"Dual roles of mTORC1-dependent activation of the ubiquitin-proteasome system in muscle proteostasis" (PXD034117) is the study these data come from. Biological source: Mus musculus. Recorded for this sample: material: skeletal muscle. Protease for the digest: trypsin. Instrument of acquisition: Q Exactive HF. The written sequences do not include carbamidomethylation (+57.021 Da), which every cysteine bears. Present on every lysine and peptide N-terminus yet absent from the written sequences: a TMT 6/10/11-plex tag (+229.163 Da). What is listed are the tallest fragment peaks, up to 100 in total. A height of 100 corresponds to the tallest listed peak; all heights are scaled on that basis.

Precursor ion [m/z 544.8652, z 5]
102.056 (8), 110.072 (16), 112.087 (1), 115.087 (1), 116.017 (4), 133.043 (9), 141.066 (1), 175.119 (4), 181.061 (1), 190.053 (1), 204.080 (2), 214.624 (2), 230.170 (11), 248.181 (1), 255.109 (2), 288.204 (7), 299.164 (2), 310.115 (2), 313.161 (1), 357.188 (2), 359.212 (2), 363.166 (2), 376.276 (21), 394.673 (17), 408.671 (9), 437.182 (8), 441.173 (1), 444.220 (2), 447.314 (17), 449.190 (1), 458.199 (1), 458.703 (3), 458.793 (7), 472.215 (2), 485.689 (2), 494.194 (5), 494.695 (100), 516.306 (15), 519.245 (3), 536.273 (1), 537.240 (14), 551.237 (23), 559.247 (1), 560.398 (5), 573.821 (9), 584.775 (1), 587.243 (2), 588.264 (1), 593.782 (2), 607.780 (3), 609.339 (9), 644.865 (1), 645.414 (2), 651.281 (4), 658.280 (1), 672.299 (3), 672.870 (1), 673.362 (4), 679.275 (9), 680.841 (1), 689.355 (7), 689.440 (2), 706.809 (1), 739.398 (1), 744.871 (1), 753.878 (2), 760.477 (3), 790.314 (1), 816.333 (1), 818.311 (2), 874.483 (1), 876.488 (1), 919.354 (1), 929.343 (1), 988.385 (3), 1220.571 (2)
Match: ECCHGDLLECADDRAELAK
Estimated confidence: near certain
Modified residues: only the fixed ones | Elemental formula: C105[13C]8H184N30[15N]2O39S3 | Monoisotopic mass: 2719.2770 Da | Bonds covered: 18 of 18 | Protein match: Albumin (Alb, P07724) | Protein's organism: Mus musculus | Observed mass: 2719.290 Da
Peak annotations:
* 102.056 = E immonium
* 110.072 = H immonium
* 112.087 = R-NH3 immonium
* 133.043 = C(cam) immonium
* 230.170 = whole tag
* 310.115 = internal HGD
* 357.188 = internal RAE
* 359.212 = b1
* 376.276 = y1
* 408.671 = b4^2
* 437.182 = b5^2
* 447.314 = y2
* 458.199 = internal ADDR
* 458.793 = y6^2
* 472.215 = internal DRAE
* 485.689 = b6-H2O^2
* 494.695 = b6^2
* 516.306 = y7^2
* 519.245 = b2
* 551.237 = b7^2
* 560.398 = y3
* 573.821 = y8^2
* 607.780 = b8^2
* 609.339 = y9^2
* 651.281 = a3
* 672.299 = b9^2
* 679.275 = b3
* 680.841 = y10-NH3^2
* 689.355 = y10^2
* 689.440 = y4
* 744.871 = y11-H2O^2
* 753.878 = y11^2
* 760.477 = y5
* 816.333 = b4
* 988.385 = b6